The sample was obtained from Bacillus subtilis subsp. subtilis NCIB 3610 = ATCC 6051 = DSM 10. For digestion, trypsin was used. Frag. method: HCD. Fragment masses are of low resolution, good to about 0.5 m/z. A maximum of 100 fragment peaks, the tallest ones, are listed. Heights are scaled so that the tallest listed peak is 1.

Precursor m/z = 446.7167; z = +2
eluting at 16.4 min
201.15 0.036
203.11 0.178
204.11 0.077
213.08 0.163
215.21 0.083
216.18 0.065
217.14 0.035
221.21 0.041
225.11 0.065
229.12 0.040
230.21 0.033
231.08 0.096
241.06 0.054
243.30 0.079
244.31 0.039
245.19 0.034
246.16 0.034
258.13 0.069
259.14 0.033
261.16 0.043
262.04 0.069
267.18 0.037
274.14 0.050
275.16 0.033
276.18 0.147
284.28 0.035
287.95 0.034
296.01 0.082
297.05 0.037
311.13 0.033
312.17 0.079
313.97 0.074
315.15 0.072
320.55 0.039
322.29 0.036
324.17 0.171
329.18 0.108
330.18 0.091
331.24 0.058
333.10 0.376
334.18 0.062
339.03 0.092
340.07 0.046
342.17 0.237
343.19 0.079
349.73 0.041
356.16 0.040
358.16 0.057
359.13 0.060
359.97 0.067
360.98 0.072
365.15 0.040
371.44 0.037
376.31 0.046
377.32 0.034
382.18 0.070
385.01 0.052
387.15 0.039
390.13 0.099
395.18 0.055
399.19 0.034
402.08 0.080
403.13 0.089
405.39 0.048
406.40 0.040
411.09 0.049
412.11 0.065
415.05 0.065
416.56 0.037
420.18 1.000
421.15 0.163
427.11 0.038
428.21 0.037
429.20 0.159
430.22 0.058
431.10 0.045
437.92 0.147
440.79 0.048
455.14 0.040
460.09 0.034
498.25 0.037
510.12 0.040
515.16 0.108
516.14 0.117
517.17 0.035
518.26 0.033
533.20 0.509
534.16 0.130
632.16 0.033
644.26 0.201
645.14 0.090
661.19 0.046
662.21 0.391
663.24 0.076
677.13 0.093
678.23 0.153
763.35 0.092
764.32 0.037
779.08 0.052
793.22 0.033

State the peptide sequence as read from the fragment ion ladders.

The neutral mass is 891.419 Da for the 2+ precursor at m/z 446.7167.

Here is the y series, read from the C-terminus and starting from water plus a proton (19.018):
y2 276.18: +257.16 = a gap that fits A + W, or C(+57.02) + P, or E + K/Q, or R + T (order open)
y3 333.10: +56.92 = G
y4 420.18: +87.08 = S
y5 533.20: +113.02 = L/I
y6 662.21: +129.01 = E
y7 763.35: +101.14 = T
Gap from the last y ion to MH+: 129.08 = E

These singly charged ions give only part of the sequence: ETELSG[gap 257.16]. L = Leu or Ile.

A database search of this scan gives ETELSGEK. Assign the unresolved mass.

- EK: calculated 257.138, observed 257.16
The whole peptide comes to 891.419 Da, against 891.419 measured.

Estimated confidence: near certain, 99%
Fragment annotation: y4 = 420.18, y5 = 533.20, y6 = 662.21, y3 = 333.10, b3-H2O = 342.17, y6-H2O = 644.26, a2 = 203.11, y4 isotope = 421.15, b2-H2O = 213.08, y2 = 276.18, prec-H2O^2+ = 437.92, y5 isotope = 534.16, b2 = 231.08, y7 = 763.35, y6-H2O isotope = 645.14, y4-NH3 = 403.13, y6 isotope = 663.24, b4-H2O = 455.14, y7 isotope = 764.32